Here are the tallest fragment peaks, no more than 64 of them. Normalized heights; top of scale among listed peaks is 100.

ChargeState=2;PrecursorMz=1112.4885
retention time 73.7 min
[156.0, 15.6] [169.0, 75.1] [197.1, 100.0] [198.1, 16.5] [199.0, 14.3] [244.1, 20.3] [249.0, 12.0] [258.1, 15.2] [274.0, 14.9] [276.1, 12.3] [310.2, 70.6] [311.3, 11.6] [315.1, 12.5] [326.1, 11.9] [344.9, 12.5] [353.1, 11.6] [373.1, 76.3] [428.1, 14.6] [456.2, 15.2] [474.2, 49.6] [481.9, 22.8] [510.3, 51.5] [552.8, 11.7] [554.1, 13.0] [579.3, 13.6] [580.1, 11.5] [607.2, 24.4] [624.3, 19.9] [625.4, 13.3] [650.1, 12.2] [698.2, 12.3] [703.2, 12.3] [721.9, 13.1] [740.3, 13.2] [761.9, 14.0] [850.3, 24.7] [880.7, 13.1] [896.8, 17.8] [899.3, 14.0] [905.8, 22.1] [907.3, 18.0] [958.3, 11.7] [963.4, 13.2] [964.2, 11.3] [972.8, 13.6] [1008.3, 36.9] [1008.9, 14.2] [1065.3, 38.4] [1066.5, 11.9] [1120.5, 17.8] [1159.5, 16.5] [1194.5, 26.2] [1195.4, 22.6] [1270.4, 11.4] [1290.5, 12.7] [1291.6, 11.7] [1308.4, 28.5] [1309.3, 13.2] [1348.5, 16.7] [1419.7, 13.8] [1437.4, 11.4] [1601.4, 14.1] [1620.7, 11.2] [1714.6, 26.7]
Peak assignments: [(276.1, "y2"), (373.1, "y3"), (474.2, "y4"), (850.3, "y7"), (907.3, "y8"), (1008.3, "y9"), (1065.3, "y10"), (1194.5, "y11"), (1308.4, "y12"), (1437.4, "y13"), (1714.6, "y15"), (197.1, "b2"), (310.2, "b3"), (510.3, "b5"), (624.3, "b6"), (1159.5, "b10"), (258.1, "y2-H2O"), (456.2, "y4-H2O"), (1290.5, "y12-H2O"), (607.2, "b6-NH3"), (899.3, "b8-NH3"), (169.0, "a2"), (353.1, "a4"), (1195.4, "y11 13C"), (1291.6, "y12-H2O 13C"), (1309.3, "y12 13C")]
Top hit: PVLAENYENEGTGC[+57.0215]TDTPEK
Assignment confidence: 99%
Alternatives: none
Formula: C92H142N24O38S; Precursor mass error: -0.6 ppm; Cleavages seen: 14 of 19; Order taken from the database: P1-V2, A4-E5, C14-D16, E19-K20

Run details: Cleaved with trypsin. Fragmentation technique: HCD. Fragment masses are of low resolution, good to about 0.5 m/z.